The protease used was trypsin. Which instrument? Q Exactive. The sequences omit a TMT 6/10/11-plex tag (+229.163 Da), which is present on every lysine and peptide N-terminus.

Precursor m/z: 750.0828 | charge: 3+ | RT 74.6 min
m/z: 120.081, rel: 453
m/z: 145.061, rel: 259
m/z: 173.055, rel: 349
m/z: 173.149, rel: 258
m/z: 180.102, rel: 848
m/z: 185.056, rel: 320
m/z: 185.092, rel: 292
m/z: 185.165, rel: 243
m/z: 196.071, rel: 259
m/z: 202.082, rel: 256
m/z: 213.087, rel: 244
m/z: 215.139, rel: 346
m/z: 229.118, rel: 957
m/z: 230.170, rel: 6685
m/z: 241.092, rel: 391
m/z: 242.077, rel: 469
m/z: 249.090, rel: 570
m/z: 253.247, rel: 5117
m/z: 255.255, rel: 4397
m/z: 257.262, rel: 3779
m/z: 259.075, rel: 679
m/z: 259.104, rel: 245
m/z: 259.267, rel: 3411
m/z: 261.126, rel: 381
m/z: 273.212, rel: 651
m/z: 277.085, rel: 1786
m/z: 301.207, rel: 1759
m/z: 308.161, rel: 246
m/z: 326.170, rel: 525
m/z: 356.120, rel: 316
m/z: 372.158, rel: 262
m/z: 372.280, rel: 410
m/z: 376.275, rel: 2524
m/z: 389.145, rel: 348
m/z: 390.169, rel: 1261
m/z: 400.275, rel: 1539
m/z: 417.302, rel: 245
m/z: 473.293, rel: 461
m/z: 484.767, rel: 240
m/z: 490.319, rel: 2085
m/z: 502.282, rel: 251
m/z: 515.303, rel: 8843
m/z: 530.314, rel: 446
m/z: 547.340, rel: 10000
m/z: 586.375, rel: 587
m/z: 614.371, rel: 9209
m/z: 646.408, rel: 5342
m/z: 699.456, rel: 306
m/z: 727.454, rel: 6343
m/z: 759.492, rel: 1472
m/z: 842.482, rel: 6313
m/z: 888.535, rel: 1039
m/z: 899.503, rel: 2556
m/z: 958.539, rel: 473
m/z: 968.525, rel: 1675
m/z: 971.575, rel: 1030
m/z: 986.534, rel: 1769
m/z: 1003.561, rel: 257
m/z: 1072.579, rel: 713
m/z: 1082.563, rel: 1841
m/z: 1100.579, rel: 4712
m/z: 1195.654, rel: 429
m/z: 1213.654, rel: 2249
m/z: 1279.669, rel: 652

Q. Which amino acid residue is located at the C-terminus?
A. Lysine [K].

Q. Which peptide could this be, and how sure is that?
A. AVDVLDGSNIM[Oxidation]ELVGNK
Assignment confidence: firm

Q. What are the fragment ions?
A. [(145.061, "GS internal"), (173.055, "DG internal"), (202.082, "SN internal"), (229.118, "LD internal"), (230.170, "intact tag"), (241.092, "GSN-H2O internal"), (249.090, "M[Oxidation]E-CO internal"), (259.075, "M[Oxidation]E-H2O internal"), (259.104, "GSN internal"), (261.126, "IM[Oxidation] internal"), (273.212, "a1"), (277.085, "M[Oxidation]E internal"), (301.207, "b1"), (372.158, "IM[Oxidation]E-H2O internal"), (372.280, "a2"), (376.275, "y1"), (390.169, "IM[Oxidation]E internal"), (400.275, "b2"), (473.293, "y2-NH3"), (490.319, "y2"), (515.303, "b3"), (530.314, "y3-NH3"), (547.340, "y3"), (586.375, "a4"), (614.371, "b4"), (646.408, "y4"), (699.456, "a5"), (727.454, "b5"), (759.492, "y5"), (842.482, "b6"), (888.535, "y6"), (899.503, "b7"), (958.539, "a8"), (968.525, "b8-H2O"), (971.575, "y7-CH4SO"), (986.534, "b8"), (1072.579, "a9"), (1082.563, "b9-H2O"), (1100.579, "b9"), (1195.654, "b10-H2O"), (1213.654, "b10")]